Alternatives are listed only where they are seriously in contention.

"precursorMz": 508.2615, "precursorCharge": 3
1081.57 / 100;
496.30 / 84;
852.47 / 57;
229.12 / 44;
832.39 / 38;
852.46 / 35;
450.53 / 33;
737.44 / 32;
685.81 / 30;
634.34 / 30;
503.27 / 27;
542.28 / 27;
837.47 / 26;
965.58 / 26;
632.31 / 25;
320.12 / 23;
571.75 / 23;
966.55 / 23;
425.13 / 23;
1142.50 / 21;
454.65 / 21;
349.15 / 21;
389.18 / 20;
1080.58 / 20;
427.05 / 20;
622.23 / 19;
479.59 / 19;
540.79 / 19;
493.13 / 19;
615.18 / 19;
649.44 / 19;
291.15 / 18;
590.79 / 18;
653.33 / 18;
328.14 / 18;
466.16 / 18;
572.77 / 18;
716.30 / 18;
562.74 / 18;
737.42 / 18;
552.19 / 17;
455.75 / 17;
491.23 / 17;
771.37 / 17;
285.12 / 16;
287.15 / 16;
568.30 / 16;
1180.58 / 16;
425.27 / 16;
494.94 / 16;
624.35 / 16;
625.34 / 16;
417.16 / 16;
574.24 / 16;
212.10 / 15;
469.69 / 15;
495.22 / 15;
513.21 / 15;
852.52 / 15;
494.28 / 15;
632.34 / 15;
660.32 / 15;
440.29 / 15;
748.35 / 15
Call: AQGWDIDLQAHLR
ID confidence: firm
Molecular formula: C67H103N21O20
Theoretical neutral mass: 1521.7688 Da
Precursor mass error: -4.0 ppm
Explained intensity: 18%
Cleavages seen: 6 of 12
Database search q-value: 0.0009
Measured neutral mass: 1521.763 Da
Stretches of unproven order: A1-W4, D5-I6, H11-R13
What each peak is: 425.27 is y3; 496.30 is y4; 624.35 is y5; 737.44 is y6; 852.47 is y7; 1080.58 is y9; 540.79 is y9++; 653.33 is y11-H2O++

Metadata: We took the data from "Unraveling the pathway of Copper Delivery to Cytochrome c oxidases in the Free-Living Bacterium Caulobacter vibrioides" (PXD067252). Sampled organism(s): Caulobacter vibrioides NA1000. Sample details: strain: NA1000; material: whole cells. The digest was prepared with trypsin. Instrument: timsTOF Pro.